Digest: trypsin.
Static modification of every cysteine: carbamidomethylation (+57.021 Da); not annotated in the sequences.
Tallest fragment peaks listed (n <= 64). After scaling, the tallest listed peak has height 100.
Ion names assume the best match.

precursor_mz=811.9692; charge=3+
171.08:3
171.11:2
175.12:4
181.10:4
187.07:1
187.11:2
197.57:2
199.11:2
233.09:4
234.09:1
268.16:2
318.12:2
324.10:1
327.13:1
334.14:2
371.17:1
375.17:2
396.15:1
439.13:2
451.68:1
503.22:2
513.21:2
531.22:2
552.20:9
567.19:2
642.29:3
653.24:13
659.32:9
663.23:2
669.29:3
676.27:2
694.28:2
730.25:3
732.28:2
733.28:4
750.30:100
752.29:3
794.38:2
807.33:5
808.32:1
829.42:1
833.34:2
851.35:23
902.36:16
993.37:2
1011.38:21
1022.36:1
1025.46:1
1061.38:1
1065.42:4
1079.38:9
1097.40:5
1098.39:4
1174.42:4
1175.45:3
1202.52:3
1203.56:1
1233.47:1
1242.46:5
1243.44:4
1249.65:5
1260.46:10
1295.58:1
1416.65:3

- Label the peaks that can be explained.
  175.12 = y1+ +R, 552.20 = y4+ +GCC, 653.24 = y5+ +T, 327.13 = y5++, 750.30 = y6+ +P, 851.35 = y7+ +T, 1011.38 = y8+ +C, 1174.42 = y9+ +Y, 733.28 = y12++ +AGY, 531.22 = b5+, 694.28 = b6+ +Y, 1097.40 = b10+, 1260.46 = b11+ +Y, 318.12 = y2-NH3+, 732.28 = y6-H2O+, 833.34 = y7-H2O+, 993.37 = y8-H2O+, 513.21 = b5-H2O+, 676.27 = b6-H2O+, 1022.36 = b9-H2O+, 1079.38 = b10-H2O+, 1242.46 = b11-H2O+, 503.22 = a5+, 171.11 = internal TP-CO, 181.10 = internal TP-H2O, 187.07 = internal GE, 199.11 = internal TP, 324.10 = internal YC, 439.13 = internal YCD

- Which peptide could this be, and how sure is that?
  {"TGEGWYCDAGYYCTPTGCCR": "99%"}